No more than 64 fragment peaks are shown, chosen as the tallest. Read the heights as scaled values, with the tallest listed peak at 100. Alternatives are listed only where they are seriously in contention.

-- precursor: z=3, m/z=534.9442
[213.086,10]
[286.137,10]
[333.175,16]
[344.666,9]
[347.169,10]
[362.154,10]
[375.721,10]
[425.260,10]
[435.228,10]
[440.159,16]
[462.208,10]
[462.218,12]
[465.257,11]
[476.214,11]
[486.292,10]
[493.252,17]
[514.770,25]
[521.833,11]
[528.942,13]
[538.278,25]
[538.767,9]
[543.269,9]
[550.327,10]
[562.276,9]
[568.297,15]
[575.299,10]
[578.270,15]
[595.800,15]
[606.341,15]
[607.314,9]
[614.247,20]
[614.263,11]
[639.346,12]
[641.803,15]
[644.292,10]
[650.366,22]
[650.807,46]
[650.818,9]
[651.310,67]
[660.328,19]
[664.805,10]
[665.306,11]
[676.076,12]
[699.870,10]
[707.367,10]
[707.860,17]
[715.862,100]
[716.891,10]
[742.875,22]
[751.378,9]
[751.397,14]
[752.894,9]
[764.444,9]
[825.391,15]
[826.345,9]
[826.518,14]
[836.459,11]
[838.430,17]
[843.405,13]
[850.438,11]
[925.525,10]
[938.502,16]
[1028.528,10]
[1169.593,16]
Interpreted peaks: 715.862 [y12^2], 651.310 [y11-17^2 isotope], 650.807 [y11-17^2], 514.770 [b9^2], 538.278 [y9^2], 742.875 [y13-17^2], 493.252 [int. LQNH], 333.175 [y3], 938.502 [y8], 825.391 [y7], 528.942 [precursor-18^3], 462.218 [y4], 575.299 [y5], 1028.528 [b9], 707.367 [y12-17^2], 751.378 [y13^2]
Best candidate: TALQNHLSYLEDAK
Match confidence: very high, 99%
PTMs: none
Chemical formula: C70H111N19O24
Theoretical neutral mass: 1601.8049 Da
Precursor mass error: +3.6 ppm
Share of listed intensity explained: 42%
Protein: HTH arsR-type domain-containing protein (NEF87_001529, A0ABY6HRP7)
Precursor neutral mass: 1601.811 Da
Order not fixed by the main ion series: L3-N5, S8-Y9, D12-K14

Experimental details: The sample material stems from Candidatus Lokiarchaeum ossiferum. Experimental condition: material: formaldehyde-crosslinked cell lysate; treatment: anti-Lokiactin antibody pull-down; extract: immunoprecipitation, on-bead digest. Cleavage enzyme: trypsin. Instrument of acquisition: timsTOF HT.